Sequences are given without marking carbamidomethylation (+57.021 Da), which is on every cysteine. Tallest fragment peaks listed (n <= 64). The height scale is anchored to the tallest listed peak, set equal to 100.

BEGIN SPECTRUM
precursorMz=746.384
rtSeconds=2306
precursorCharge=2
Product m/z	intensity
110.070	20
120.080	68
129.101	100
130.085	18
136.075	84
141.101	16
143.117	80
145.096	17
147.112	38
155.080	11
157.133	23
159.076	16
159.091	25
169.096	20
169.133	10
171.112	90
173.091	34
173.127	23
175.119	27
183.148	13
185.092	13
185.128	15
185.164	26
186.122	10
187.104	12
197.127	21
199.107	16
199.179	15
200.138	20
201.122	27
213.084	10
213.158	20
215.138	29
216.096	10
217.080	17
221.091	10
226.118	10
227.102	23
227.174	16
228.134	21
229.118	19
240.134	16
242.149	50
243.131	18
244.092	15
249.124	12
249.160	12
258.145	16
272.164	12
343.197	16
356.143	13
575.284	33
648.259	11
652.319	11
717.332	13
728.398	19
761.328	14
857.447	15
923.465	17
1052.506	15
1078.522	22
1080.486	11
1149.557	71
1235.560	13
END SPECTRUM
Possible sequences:
* GLATPEEYEILEK (confidence 0.50)
* GLATPEEYELLEK (confidence 0.50)
Assigned peaks for the leading candidate:
147.11 → y1
923.47 → y7
1052.51 → y8
1149.56 → y9
575.28 → y9 2+
171.11 → b2
242.15 → b3
343.20 → b4
129.10 → y1-H2O
130.09 → y1-NH3
258.15 → y2-H2O
652.32 → y11-H2O 2+
143.12 → a2
356.14 → int. PEE
761.33 → int. PEEYEI
136.08 → immonium Y

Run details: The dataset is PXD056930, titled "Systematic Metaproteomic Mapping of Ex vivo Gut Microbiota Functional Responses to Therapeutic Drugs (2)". Protease used: trypsin. Tandem mass spectra were obtained on Orbitrap Exploris 480 by means of HCD fragmentation.